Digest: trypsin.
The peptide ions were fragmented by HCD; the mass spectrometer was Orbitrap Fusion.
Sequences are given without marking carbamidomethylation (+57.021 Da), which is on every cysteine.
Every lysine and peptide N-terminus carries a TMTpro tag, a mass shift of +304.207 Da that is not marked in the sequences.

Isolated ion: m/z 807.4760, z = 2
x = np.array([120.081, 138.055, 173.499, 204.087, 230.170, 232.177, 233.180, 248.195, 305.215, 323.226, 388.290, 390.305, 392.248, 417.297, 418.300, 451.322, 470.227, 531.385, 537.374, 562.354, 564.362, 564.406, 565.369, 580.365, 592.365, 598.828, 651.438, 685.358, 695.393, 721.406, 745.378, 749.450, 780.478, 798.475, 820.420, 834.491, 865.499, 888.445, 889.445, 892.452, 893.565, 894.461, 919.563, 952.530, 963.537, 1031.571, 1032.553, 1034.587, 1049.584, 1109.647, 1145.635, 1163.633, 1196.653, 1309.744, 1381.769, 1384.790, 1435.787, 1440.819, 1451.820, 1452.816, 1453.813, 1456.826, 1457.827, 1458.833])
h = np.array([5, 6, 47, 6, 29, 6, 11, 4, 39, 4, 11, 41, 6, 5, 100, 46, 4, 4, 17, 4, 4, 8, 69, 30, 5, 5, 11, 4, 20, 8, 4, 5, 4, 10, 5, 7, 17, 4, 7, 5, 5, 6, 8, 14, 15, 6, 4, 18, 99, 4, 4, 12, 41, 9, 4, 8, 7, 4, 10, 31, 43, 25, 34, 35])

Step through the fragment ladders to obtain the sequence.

Since the precursor at m/z 807.4760 has charge 2+, its neutral mass is 1612.937 Da.

y series (read from the C-terminus; start 19.018, water plus a proton):
y1 451.322: +432.304 = K(+304.21)
y2 580.365: +129.043 = possibly E
y3 695.393: +115.028 = D
y5 865.499: +170.106 = a gap that may be A + V, or G + L/I (this step gives no order)
y6 952.530: +87.031 = S
y7 1049.584: +97.054 = P
y8 1196.653: +147.069 = F
Between the last y ion and the whole peptide (MH+): 417.29 = L/I with the terminal +304.21

The b series goes from the N-terminus, and its starting value is a proton (1.007):
b1 418.300: +417.293 = L/I with the terminal +304.21
b2 565.369: +147.069 = F
b4 749.450: +184.081 = a gap that may be P + S (this step gives no order)
b6 919.563: +170.113 = a gap that may be A + V, or G + L/I (this step gives no order)
b7 1034.587: +115.024 = D
b8 1163.633: +129.046 = possibly E
Last b ion to whole peptide (MH+, less water): 432.30 = K(+304.21)

From these steps alone: LFPS[170.113]D[129.046]K. Read L as L or I.

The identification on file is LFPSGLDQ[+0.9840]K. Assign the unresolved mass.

170.113: GL, 170.106 by calculation
129.046: Q[+0.9840], 129.043 by calculation
Its calculated mass is 1612.932 Da, and the precursor gives 1612.937.

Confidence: 99%
Peak identities: immonium F (120.081), tag ion (305.215), a(1) (390.305), b(1) (418.300), y(1) (451.322), internal PSGLD (470.227), a(2) (537.374), y(2)-H2O (562.354), b(2) (565.369), y(2) (580.365), y(8) 2+ (598.828), y(3) (695.393), b(4) (749.450), p-H2O 2+ (798.475), y(5) (865.499), b(6) (919.563), y(6) (952.530), y(7)-H2O (1031.571), y(7)-NH3 (1032.553), b(7) (1034.587), y(7) (1049.584), b(8) (1163.633), y(8) (1196.653)